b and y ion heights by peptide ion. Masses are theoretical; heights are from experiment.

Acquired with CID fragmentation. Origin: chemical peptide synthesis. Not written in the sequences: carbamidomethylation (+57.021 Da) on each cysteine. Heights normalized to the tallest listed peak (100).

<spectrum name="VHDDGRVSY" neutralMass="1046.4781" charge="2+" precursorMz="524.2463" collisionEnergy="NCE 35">
<peak_mz>182.081 237.135 269.113 340.659 352.162 368.182 390.193 433.709 467.188 474.712 581.304 680.311 696.331 779.379 811.358</peak_mz>
<h>1 37 2 2 7 1 3 12 5 100 12 2 15 2 79</h>
<label>"y1" "b2" "y2" "b6^2" "b3" "y3" "b7^2" "b8^2" "b4" "y8^2" "y5" "b6" "y6" "b7" "y7"</label>
</spectrum>

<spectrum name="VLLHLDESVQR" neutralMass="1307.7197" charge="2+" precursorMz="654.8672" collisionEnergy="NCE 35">
<peak_mz>213.160 303.178 326.244 346.211 367.177 402.246 454.248 463.303 489.278 492.249 503.782 548.791 576.387 605.333 618.321 691.414 733.348 820.456 846.432 907.488 983.490 1006.557 1096.575 1134.615</peak_mz>
<h>5 3 2 3 2 4 2 22 19 94 2 100 30 21 31 13 80 10 89 3 42 2 14 8</h>
<label>"b2" "y2" "b3" "b6^2" "y6^2" "y3" "b8^2" "b4" "y4" "y8^2" "b9^2" "y9^2" "b5" "y10^2" "y5" "b6" "y6" "b7" "y7" "b8" "y8" "b9" "y9" "b10"</label>
</spectrum>

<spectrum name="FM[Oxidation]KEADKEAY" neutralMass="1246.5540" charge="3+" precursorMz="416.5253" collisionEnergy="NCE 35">
<peak_mz>182.081 212.107 253.118 276.628 295.111 312.147 348.664 369.660 423.206 433.707 477.232 498.229 510.256 533.747 550.750 552.249 623.286 625.283 696.320 738.313 825.362</peak_mz>
<h>43 2 5 11 10 17 3 9 2 6 50 13 27 100 76 6 3 21 10 4 3</h>
<label>"y1" "b3^2" "y2" "b4^2" "b2" "b5^2" "y6^2" "b6^2" "b3" "b7^2" "y8^2" "b8^2" "y4" "b9^2" "y9^2" "b4" "b5" "y5" "y6" "b6" "y7"</label>
</spectrum>